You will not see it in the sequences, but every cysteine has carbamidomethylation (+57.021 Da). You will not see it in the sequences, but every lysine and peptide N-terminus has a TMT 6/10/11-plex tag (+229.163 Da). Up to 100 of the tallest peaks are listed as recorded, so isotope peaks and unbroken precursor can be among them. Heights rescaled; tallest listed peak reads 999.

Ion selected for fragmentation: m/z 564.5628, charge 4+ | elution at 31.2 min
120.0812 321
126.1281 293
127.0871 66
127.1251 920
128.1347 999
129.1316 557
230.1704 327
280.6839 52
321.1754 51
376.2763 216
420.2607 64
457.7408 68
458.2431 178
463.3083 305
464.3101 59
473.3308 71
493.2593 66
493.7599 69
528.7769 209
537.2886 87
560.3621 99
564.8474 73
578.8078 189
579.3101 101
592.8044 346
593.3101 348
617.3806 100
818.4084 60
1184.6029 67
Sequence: GQMRPDAAQPPIFGPSK (secure, 99%)
Modified residues: only the fixed ones; Calculated mass: 2254.2298 Da; Bond coverage: 8 of 16; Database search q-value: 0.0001; Protein match: Fumarylacetoacetase isoform X1 (fah, A0AC58FY41); Protein positions: 179-195; Organism: Danio rerio
Matched peaks: 120.0812 is Imm-F, 126.1281 is tag reporter, 127.1251 is tag reporter, 128.1347 is tag reporter, 129.1316 is tag reporter, 230.1704 is tag ion, 280.6839 is y3^2+, 376.2763 is y1, 457.7408 is b6^2+, 463.3083 is y2, 464.3101 is y2 isotope, 493.2593 is b7^2+, 493.7599 is b7^2+ isotope, 528.7769 is b8^2+, 560.3621 is y3, 592.8044 is b9^2+, 593.3101 is b9^2+ isotope, 617.3806 is y4, 1184.6029 is b9

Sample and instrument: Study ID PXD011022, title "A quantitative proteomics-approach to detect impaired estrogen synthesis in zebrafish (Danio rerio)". Source organism: Danio rerio. The sample: material: liver; time: 21 days exposure. Protease used: trypsin. Recorded on Q Exactive.